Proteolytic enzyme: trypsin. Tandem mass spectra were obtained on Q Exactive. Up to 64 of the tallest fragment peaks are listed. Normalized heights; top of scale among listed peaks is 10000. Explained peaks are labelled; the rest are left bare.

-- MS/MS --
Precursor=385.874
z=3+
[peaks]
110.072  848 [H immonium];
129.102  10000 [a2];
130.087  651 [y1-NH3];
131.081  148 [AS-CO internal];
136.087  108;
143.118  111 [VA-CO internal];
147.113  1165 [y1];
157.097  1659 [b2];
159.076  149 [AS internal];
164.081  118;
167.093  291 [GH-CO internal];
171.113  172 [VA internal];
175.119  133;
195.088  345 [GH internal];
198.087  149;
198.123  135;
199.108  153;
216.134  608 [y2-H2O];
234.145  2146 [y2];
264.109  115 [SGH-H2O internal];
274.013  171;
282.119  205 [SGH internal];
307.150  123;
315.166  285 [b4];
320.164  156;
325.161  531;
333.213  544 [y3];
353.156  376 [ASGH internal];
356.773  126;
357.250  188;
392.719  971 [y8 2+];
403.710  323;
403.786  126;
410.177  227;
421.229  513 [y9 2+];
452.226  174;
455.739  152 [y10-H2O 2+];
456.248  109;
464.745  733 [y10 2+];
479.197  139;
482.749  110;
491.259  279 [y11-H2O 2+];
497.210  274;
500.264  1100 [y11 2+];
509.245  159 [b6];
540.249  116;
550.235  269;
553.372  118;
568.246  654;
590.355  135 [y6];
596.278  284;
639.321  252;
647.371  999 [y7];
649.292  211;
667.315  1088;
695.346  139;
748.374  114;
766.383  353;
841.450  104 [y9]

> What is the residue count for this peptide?
It contains 13 residues.

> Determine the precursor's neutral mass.
Subtract 1.00728 from the m/z and multiply the result by 3: 1154.600 Da.

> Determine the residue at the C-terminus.
Lysine, i.e. K.

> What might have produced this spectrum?
GVASGHGSAVVSK (99%)

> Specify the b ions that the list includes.
b2, b4 and b6.

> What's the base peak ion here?
The annotation at m/z 129.102 is a2, which stands for the first 2 residues (GV), charge 1+, minus CO.

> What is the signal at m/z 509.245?
The identity of the m/z 509.245 peak is b6: the first 6 residues (GVASGH), charge 1+.